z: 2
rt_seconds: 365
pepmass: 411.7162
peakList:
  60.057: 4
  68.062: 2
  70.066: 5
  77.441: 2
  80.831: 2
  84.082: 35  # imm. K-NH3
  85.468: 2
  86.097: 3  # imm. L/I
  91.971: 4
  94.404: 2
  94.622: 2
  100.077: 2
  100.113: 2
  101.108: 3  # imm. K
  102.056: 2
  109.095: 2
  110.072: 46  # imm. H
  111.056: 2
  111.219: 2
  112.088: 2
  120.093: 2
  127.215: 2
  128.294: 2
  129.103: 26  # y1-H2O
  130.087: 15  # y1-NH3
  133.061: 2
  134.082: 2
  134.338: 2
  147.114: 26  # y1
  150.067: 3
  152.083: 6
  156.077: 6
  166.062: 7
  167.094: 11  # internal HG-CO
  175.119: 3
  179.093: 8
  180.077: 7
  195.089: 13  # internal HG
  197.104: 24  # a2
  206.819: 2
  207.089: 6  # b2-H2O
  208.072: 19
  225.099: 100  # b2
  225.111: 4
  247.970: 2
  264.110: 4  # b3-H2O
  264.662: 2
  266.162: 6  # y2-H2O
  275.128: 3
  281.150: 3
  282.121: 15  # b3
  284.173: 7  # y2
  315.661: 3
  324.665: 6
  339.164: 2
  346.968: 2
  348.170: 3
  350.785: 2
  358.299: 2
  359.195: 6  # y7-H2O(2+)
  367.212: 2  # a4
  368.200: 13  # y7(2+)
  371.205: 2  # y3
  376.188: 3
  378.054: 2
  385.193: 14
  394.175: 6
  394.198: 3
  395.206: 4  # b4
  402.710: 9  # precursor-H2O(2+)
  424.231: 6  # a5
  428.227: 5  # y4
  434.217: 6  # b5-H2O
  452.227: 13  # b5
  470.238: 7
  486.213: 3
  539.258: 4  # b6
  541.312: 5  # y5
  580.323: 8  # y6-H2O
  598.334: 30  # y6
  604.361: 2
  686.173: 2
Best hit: SHGLGSHK, probability 99%
Calculated monoisotopic mass: 821.4144 Da
Cleavages seen: 7 of 7
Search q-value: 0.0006
Taxon: Homo sapiens

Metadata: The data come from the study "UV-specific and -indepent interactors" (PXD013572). Source species: Homo sapiens. Digested with trypsin. Mass spectrometer: Q Exactive. Fragmentation method: HCD.